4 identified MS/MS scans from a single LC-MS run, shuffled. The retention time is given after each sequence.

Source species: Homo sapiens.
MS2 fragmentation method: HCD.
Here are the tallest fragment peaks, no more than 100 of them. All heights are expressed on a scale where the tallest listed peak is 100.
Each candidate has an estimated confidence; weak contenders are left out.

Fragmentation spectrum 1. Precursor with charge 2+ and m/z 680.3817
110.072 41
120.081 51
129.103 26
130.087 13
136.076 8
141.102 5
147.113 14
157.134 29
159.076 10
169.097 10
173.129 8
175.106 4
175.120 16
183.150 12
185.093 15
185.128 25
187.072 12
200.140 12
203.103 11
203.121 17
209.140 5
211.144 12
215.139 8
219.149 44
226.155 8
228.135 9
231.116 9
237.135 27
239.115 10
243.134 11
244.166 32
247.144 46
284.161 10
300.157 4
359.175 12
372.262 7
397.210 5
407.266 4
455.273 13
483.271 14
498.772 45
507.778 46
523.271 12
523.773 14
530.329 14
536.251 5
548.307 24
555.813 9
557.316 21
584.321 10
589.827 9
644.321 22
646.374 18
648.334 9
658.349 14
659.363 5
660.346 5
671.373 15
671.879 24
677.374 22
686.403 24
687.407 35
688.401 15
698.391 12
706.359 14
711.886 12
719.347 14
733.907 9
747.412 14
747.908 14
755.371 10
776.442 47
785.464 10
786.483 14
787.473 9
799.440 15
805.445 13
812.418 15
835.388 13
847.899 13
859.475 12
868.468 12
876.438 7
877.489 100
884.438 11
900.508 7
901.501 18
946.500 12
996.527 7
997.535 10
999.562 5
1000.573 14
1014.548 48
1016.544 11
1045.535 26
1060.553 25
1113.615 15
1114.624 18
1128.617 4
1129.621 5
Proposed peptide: FVVHTVQFLNR
Reliability: near certain, 99%
Peak identities: y1 175.12, y5 677.37, y6 776.44, y7 877.49, y8 1014.55, y8^2+ 507.78, y9 1113.62, y9^2+ 557.32, b2 247.14, b4 483.27, b5 584.32, y5-NH3 660.35, y7-H2O 859.48, y8-H2O^2+ 498.77, y9-H2O^2+ 548.31, a2 219.15, precursor-H2O^2+ 671.37, immonium H 110.07, immonium F 120.08, precursor-H2O^2+ 13C 671.88, y9 13C 1114.62
Elution time: 53.5 minutes

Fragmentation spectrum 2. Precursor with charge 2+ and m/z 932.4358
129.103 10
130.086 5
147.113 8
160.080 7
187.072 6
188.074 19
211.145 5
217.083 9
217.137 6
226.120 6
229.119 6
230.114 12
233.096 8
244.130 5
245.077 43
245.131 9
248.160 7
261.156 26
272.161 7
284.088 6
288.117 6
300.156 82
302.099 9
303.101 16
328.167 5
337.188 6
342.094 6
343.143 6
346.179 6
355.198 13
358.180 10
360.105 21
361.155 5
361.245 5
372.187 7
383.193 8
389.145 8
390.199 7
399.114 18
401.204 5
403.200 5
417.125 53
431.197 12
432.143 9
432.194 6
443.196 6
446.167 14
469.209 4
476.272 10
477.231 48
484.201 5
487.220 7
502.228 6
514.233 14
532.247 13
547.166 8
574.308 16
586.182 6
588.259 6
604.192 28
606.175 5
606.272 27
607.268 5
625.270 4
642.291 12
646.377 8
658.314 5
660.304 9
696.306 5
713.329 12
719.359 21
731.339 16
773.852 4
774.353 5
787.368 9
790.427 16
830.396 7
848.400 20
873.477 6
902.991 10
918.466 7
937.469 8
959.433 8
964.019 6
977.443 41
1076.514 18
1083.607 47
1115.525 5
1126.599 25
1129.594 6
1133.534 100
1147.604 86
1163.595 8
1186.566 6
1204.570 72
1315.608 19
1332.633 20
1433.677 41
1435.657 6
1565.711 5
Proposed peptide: ADLMTQAGVEELESENK
Reliability: near certain, 99%
Peak identities: y1 147.11, y2 261.16, y3 390.20, y4 477.23, y5 606.27, y6 719.36, y7 848.40, y8 977.44, y9 1076.51, y10 1133.53, y11 1204.57, y12 1332.63, y13 1433.68, b2 187.07, b3 300.16, b4 431.20, b5 532.25, b6 660.30, b7 731.34, y1-H2O 129.10, y1-NH3 130.09, y2-NH3 244.13, y3-H2O 372.19, y5-H2O 588.26, y7-H2O 830.40, y8-H2O 959.43, y10-H2O 1115.53, y11-H2O 1186.57, y12-NH3 1315.61, y14-H2O^2+ 773.85, y14-NH3^2+ 774.35, b5-H2O 514.23, b6-H2O 642.29, b7-H2O 713.33, a3 272.16, a4 403.20, internal ES 217.08, internal LM-CO 217.14, internal DL 229.12, internal TQ 230.11, internal MT 233.10, internal LM 245.13, internal LMT-H2O 328.17, internal MTQ-H2O 343.14, internal LMT 346.18, internal MTQ 361.16, internal MTQA 432.19
Elution time: 59.1 minutes

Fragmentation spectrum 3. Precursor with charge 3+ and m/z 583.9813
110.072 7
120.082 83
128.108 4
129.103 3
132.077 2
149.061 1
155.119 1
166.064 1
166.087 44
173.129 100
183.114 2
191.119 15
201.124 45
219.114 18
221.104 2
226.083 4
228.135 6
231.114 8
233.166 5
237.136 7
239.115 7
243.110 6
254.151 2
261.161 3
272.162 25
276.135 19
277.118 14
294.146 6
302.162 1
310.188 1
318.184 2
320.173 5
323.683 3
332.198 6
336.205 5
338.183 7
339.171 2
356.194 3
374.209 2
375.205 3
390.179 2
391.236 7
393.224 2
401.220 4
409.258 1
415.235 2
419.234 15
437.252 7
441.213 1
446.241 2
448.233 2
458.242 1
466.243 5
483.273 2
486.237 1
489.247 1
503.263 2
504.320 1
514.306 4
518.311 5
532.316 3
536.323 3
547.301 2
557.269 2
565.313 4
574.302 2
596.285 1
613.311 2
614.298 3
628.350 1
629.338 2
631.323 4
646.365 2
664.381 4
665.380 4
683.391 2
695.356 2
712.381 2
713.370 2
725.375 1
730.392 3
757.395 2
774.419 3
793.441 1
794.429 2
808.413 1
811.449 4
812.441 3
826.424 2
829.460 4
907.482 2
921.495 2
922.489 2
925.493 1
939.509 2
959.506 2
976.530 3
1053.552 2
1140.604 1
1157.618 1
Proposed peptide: TVAFLNQFVVHTVQF
Reliability: near certain, 99%
Peak identities: y1 166.09, y2 294.15, y5 631.32, y6 730.39, y7 829.46, y7^2+ 415.24, y8 976.53, b2 201.12, b3 272.16, b4 419.23, b5 532.32, b6 646.37, b7 774.42, b8 921.50, y2-H2O 276.14, y2-NH3 277.12, y3-H2O 375.21, y5-H2O 613.31, y5-NH3 614.30, y6-H2O 712.38, y6-NH3 713.37, y7-H2O 811.45, y7-NH3 812.44, y8-NH3 959.51, b2-H2O 183.11, b3-H2O 254.15, b4-H2O 401.22, b5-H2O 514.31, b6-H2O 628.35, b6-NH3 629.34, b7-NH3 757.40, a2 173.13, a4 391.24, a5 504.32, internal AF-CO 191.12, internal AF 219.11, internal HT-H2O 221.10, internal LN 228.14, internal FL-CO 233.17, internal VH 237.14, internal HT 239.12, internal NQ 243.11, internal FL 261.16, internal VAF 318.18, internal VHT-H2O 320.17, internal AFL 332.20, internal VVH 336.21, internal VHT 338.18, internal LNQ 356.19, internal NQF 390.18, internal VVHT 437.25, internal AFLN 446.24, internal HTVQ 466.24, internal FVVH 483.27, internal NQFV 489.25, internal FLNQ 503.26, immonium H 110.07, immonium F 120.08
Elution time: 60.5 minutes

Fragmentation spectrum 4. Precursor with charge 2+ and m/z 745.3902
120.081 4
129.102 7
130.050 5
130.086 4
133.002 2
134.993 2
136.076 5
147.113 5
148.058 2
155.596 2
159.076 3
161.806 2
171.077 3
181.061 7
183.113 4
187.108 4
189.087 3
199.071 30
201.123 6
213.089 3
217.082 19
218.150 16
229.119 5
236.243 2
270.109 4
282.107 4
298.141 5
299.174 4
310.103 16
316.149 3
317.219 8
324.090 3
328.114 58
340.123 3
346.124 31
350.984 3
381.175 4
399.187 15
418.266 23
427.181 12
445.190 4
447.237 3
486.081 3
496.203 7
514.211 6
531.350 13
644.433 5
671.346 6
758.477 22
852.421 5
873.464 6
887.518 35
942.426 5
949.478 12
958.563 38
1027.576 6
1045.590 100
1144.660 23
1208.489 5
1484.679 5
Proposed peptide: ESEVSAENILTVAK
Reliability: near certain, 99%
Peak identities: y1 147.11, y2 218.15, y3 317.22, y4 418.27, y5 531.35, y6 644.43, y7 758.48, y8 887.52, y9 958.56, y10 1045.59, y11 1144.66, b2 217.08, b3 346.12, b4 445.19, y1-H2O 129.10, y1-NH3 130.09, y2-NH3 201.12, y10-H2O 1027.58, b2-H2O 199.07, b3-H2O 328.11, b4-H2O 427.18, b5-H2O 514.21, a2 189.09, internal SA 159.08, internal VS 187.11, internal EV 229.12, internal SEV-H2O 298.14, internal SEV 316.15
Elution time: 47.4 minutes